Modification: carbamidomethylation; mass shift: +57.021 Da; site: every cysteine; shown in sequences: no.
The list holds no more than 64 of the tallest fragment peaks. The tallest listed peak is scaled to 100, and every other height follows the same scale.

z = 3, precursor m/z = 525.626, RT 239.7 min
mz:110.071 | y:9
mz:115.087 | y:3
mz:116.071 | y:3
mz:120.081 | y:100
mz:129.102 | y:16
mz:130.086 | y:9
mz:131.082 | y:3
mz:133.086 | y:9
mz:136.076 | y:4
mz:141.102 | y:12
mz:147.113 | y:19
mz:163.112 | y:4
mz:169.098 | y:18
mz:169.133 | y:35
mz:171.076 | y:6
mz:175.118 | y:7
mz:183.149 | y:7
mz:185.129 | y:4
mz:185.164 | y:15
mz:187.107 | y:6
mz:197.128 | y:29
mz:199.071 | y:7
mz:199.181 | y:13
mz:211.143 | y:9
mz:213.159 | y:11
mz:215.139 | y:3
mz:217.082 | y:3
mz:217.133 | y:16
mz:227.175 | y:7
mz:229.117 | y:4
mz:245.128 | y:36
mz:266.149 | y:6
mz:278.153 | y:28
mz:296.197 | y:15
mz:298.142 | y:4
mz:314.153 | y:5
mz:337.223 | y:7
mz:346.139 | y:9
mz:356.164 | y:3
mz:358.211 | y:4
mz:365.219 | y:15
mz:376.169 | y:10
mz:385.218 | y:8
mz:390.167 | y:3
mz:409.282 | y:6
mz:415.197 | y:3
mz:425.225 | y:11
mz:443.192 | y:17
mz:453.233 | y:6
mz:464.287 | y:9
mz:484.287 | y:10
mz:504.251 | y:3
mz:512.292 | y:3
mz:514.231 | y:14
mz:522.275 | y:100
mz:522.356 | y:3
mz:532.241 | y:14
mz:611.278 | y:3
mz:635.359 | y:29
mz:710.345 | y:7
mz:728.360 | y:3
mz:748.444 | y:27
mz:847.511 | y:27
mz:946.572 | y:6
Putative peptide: ESFPAPVVILPFMK (confident)
Modifications: none; Molecular formula: C77H119N15O18S; Backbone bonds with an ion: 10 of 13; Protein match: Tyrosine-protein kinase receptor UFO (AXL, P30530); Taxon: Homo sapiens; Measured neutral mass: 1573.856 Da; Order taken from the database: E1-S2, F3-A5
Assignments:
120.08 Imm-F
129.10 y1-18
130.09 y1-17
141.10 internal-PA-28
147.11 y1
169.10 internal-PA
169.13 internal-PV-28
183.15 internal-LP-28
185.16 internal-VI-28
197.13 internal-PV
199.07 b2-18
199.18 internal-IL-28
211.14 internal-LP
213.16 internal-VI
217.08 b2
217.13 internal-FP-28
227.18 internal-IL
245.13 internal-FP
266.15 internal-PAP
278.15 y2
296.20 internal-PVV
346.14 b3-18
358.21 internal-LPF
365.22 internal-PAPV
376.17 internal-PFM
409.28 internal-PVVI
425.23 y3
443.19 b4-18
464.29 internal-PAPVV
514.23 b5-18
522.28 y4
532.24 b5
611.28 b6-18
635.36 y5
710.35 b7-18
728.36 b7
748.44 y6
847.51 y7
946.57 y8

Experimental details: The sample was sourced from Homo sapiens. Recorded for this sample: material: cell line; strain: JHOS2. Cleavage enzyme: trypsin. Peptides were fragmented with HCD.